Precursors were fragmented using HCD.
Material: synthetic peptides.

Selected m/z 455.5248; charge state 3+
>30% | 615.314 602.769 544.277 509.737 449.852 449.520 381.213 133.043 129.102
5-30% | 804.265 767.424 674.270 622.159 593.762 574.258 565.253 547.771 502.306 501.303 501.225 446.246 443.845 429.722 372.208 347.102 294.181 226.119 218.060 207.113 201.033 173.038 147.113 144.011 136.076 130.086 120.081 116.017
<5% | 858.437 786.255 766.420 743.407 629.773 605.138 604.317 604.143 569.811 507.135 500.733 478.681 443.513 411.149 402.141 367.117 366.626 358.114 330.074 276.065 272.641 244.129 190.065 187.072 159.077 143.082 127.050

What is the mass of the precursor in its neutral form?
A neutral mass of 1363.553 Da follows from (m/z − 1.00728) × 3.

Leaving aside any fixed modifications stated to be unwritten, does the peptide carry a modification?
Yes (carbamidomethylation on C1 and carbamidomethylation on C4).

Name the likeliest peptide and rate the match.
- C[Carbamidomethyl]GEC[Carbamidomethyl]DKAYSFK | 99%

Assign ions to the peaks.
120.08,imm F
129.10,y1-H2O
130.09,y1-NH3
133.04,a1
136.08,imm Y
147.11,y1
159.08,int GE-CO
187.07,int GE
190.07,a2
218.06,b2
244.13,int DK
272.64,y4 2+
276.07,int C[Carbamidomethyl]D
294.18,y2
347.10,b3
366.63,b6-H2O 2+
367.12,b6-NH3 2+
372.21,y6 2+
381.21,y3
402.14,b7-H2O 2+
411.15,b7 2+
429.72,y7 2+
449.52,parent-H2O 3+
449.85,parent-NH3 3+
500.73,y8-H2O 2+
501.23,y8-NH3 2+
507.14,b4
509.74,y8 2+
544.28,y4
565.25,y9-H2O 2+
574.26,y9 2+
593.76,y10-H2O 2+
602.77,y10 2+
604.14,b5-H2O
615.31,y5
622.16,b5
743.41,y6
804.27,b7-NH3
858.44,y7

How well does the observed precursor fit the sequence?
The calculated m/z comes out at 455.5252, for an error of -0.8 ppm.

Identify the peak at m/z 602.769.
That's y10 2+ at m/z 602.769, in other words the last 10 residues (GECDKAYSFK), charge 2+.

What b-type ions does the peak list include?
b2, b3, b4, b5 and b7.

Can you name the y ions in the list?
y1, y2, y3, y4, y5, y6, y7, y8, y9 and y10.